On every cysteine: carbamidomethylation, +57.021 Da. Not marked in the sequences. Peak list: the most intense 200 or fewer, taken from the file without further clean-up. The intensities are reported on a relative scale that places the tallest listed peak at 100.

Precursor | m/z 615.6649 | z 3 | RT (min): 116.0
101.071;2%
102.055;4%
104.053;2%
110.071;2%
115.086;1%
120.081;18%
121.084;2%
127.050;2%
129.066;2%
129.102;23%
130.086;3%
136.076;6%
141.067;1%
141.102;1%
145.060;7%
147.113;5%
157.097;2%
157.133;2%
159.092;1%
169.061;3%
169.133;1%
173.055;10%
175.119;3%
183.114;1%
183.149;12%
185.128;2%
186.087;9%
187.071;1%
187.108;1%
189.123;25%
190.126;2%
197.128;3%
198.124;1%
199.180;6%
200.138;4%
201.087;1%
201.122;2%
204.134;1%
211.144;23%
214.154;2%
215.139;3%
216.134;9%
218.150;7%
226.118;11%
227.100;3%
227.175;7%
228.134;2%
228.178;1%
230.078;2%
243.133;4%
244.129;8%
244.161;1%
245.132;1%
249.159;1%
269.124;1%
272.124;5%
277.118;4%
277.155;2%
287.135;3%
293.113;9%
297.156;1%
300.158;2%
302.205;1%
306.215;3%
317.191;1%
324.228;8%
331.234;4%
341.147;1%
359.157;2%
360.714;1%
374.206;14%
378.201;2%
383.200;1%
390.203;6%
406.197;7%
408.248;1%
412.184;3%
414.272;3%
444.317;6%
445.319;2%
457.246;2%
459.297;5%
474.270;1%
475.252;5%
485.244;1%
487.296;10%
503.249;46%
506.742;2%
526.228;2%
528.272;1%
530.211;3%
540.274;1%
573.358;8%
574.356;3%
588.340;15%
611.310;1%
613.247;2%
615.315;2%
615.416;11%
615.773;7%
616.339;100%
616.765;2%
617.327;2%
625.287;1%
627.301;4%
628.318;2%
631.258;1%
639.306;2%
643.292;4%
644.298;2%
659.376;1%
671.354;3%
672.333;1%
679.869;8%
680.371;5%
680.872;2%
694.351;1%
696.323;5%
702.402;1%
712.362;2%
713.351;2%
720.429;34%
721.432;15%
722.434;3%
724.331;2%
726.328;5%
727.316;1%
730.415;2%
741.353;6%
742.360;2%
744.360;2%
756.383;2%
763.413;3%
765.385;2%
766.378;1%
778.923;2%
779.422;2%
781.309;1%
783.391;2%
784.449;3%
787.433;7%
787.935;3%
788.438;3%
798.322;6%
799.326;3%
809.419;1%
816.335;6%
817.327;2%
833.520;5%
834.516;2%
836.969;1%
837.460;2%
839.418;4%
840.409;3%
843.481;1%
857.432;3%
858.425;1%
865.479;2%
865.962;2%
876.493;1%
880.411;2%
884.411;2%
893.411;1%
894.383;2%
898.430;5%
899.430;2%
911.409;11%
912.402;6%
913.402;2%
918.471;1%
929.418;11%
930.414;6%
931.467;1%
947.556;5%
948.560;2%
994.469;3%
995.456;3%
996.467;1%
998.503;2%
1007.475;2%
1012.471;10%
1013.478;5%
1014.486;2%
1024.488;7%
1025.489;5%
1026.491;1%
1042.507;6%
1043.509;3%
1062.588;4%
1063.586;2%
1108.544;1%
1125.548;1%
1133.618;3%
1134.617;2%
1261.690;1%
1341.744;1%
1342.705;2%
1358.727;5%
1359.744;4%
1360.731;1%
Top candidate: N(deam)GVSKPQADNIFELLAK
Match confidence: firm, 99%
Formula: C82H133N21O27
Calculated mass: 1843.9680 Da
Matched intensity: 32%
Bonds covered: 16 of 16
Measured neutral mass: 1843.973 Da
Residues the ladder does not order: none
Fragment annotation: 101.07 is immonium Q | 102.06 is immonium E | 120.08 is immonium F | 121.08 is immonium F isotope | 129.10 is y(1)-H2O+ | 130.09 is y(1)-NH3+ | 145.06 is a(2)+ | 147.11 is y(1)+ | 173.06 is b(2)+ | 200.14 is y(2)-H2O+ | 201.12 is y(2)-NH3+ | 218.15 is y(2)+ | 244.13 is b(5)++ | 272.12 is b(3)+ | 297.16 is int. PQA | 331.23 is y(3)+ | 341.15 is b(4)-H2O+ | 359.16 is b(4)+ | 383.20 is b(8)-H2O++ | 390.20 is int. IFE | 412.18 is int. PQAD | 444.32 is y(4)+ | 445.32 is y(4)+ isotope | 506.74 is b(10)++ | 526.23 is int. PQADN | 573.36 is y(5)+ | 574.36 is y(5)+ isotope | 639.31 is int. PQADNI | 671.35 is y(12)-NH3++ | 679.87 is y(12)++ | 680.37 is y(12)++ isotope | 680.87 is y(12)++ 2nd isotope | 694.35 is b(7)-H2O+ | 712.36 is b(7)+ | 720.43 is y(6)+ | 721.43 is y(6)+ isotope | 722.43 is y(6)+ 2nd isotope | 765.39 is b(8)-H2O+ | 766.38 is b(8)-NH3+ | 778.92 is y(14)-NH3++ | 779.42 is y(14)-NH3++ isotope | 787.43 is y(14)++ | 787.94 is y(14)++ isotope | 788.44 is y(14)++ 2nd isotope | 833.52 is y(7)+ | 836.97 is y(15)++ | 865.48 is y(16)++ | 880.41 is b(9)-H2O+ | 898.43 is b(9)+ | 899.43 is b(9)+ isotope | 947.56 is y(8)+ | 948.56 is y(8)+ isotope | 1012.47 is b(10)+ | 1013.48 is b(10)+ isotope | 1014.49 is b(10)+ 2nd isotope | 1062.59 is y(9)+ | 1063.59 is y(9)+ isotope | 1125.55 is b(11)+ | 1133.62 is y(10)+ | 1134.62 is y(10)+ isotope | 1261.69 is y(11)+ | 1358.73 is y(12)+

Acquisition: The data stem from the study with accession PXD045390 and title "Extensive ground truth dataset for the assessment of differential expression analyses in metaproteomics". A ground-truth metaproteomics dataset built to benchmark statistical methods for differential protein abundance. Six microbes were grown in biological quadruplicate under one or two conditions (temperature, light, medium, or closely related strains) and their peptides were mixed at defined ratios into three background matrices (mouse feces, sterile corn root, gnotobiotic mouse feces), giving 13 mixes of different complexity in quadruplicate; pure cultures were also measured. The protein sample was treated with trypsin for digestion. Tandem mass spectra were obtained on Orbitrap Exploris 480 by means of HCD fragmentation.